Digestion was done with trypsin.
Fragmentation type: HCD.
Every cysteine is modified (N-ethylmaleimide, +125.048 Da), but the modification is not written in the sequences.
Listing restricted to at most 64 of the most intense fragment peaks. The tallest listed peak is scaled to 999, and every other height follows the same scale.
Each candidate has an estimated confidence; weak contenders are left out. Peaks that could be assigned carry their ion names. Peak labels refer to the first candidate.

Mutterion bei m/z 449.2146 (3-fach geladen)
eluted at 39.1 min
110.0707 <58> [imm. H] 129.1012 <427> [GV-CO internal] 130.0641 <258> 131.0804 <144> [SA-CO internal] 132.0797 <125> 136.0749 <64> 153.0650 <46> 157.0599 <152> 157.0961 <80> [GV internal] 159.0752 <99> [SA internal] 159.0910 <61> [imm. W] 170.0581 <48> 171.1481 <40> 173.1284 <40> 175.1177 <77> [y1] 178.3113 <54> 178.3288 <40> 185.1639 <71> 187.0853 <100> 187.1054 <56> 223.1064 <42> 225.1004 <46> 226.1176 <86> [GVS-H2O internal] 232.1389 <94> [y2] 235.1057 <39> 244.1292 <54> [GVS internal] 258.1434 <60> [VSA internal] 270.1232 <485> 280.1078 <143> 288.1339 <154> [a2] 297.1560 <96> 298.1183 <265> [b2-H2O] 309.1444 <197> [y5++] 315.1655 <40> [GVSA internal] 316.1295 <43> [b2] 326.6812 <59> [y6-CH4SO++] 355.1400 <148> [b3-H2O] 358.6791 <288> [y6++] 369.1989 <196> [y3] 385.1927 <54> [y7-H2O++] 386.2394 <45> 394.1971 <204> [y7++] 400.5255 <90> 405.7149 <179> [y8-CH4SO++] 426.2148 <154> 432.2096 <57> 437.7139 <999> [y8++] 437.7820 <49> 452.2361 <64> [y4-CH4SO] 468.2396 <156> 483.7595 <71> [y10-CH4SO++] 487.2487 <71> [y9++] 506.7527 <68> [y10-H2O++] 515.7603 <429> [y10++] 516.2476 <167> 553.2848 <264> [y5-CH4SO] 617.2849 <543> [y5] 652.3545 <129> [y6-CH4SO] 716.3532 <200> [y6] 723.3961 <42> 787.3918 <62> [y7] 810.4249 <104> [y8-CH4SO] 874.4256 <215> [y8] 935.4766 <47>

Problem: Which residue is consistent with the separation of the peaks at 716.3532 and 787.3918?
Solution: A residue mass of 71.0371, that of alanine (A), matches the observed gap of 71.0386.

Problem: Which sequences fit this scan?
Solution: EWGVSAVTM(ox)HGR (99%)